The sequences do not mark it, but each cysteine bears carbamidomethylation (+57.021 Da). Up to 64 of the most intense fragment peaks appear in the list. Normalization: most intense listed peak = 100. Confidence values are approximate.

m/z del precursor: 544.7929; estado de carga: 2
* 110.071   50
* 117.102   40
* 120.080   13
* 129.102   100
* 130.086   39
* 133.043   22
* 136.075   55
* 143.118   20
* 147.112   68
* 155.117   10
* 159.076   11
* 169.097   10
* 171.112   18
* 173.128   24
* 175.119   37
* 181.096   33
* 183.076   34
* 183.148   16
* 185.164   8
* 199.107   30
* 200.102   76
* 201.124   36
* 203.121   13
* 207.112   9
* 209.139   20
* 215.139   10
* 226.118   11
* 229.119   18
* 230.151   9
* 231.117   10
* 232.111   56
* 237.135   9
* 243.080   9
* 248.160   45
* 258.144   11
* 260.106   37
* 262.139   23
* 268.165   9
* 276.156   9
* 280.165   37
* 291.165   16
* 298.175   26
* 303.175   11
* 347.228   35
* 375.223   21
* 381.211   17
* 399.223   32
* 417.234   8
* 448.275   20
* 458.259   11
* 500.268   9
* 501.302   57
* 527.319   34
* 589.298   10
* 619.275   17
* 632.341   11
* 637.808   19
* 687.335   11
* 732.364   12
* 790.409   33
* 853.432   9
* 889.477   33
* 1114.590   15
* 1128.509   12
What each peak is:
y(1)+	147.112
y(3)+	291.165
y(5)+	501.302
y(6)+	632.341
y(8)+	790.409
y(9)+	889.477
b(2)+	200.102
y(1)-H2O+	129.102
y(1)-NH3+	130.086
y(10)-H2O++	500.268
b(2)-NH3+	183.076
internal VGT	258.144
internal PIG	268.165
Best match: AQVGTMPIGSK
Confidence: 99%
Molecular formula: C46H81N13O15S
Monoisotopic mass: 1087.5696 Da
Intensity explained: 32%
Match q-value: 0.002
Precursor neutral mass: 1087.571 Da
Order taken from the database: A1-Q2, G4-T5, P7-I8, G9-S10

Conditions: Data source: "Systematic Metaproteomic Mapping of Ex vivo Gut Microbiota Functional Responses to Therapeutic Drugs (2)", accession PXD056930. Experimental condition: organism: human gut metagenome; material: feces (ex vivo cultured gut microbiota). Proteolytic enzyme: trypsin. The instrument in this experiment was Orbitrap Exploris 480; ions were fragmented by HCD.